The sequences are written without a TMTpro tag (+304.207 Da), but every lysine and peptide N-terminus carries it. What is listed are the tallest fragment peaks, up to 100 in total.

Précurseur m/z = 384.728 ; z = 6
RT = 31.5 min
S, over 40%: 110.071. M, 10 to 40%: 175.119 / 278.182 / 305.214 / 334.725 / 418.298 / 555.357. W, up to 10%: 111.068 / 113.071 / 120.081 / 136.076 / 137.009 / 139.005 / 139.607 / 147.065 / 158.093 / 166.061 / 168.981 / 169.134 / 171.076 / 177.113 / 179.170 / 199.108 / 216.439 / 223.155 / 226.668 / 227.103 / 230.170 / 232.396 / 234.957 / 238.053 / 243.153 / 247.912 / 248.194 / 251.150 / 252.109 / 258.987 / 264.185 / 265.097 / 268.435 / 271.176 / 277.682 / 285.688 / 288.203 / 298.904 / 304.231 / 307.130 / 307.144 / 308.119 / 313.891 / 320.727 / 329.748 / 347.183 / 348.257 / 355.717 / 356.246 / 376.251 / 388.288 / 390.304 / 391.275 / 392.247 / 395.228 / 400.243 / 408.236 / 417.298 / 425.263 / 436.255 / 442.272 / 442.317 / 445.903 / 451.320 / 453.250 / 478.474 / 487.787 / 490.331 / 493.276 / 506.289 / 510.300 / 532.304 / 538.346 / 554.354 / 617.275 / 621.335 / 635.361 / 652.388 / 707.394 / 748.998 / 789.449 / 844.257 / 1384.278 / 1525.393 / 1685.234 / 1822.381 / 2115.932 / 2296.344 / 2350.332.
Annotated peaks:
| m/z | ion |
|---|---|
| 110.071 | imm(H) |
| 158.093 | y1-NH3 |
| 175.119 | y1 |
| 199.108 | internal PE-CO |
| 223.155 | internal HL-CO |
| 227.103 | internal PE |
| 251.150 | internal HL |
| 252.109 | internal HN |
| 271.176 | y2-NH3 |
| 278.182 | b2^2 |
| 288.203 | y2 |
| 305.214 | cleaved tag |
| 334.725 | b3^2 |
| 390.304 | a1 |
| 395.228 | y6^2 |
| 400.243 | b4^2 |
| 408.236 | y3-NH3 |
| 418.298 | b1 |
| 425.263 | y3 |
| 490.331 | internal GK |
| 538.346 | y4 |
| 555.357 | b2 |
| 635.361 | y5-NH3 |
| 652.388 | y5 |
| 789.449 | y6 |
Call: LHLMPEGKHNLHLR
Estimated probability: 0.99
Molecular formula: C91[13C]14H173N27[15N]4O24S | Share of listed intensity explained: 60% | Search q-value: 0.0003 | Protein: Serine hydrolase BPHL (BPHL, Q86WA6) | Observed mass: 2302.324 Da | Order not fixed by the main ion series: P5-K8

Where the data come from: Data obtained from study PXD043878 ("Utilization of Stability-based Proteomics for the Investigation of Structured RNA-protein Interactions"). The sample was obtained from Homo sapiens. Experimental condition: strain: LNCaP; material: nuclear lysate. The proteins were cleaved with trypsin. Instrument = Orbitrap Exploris 480; fragmentation = HCD.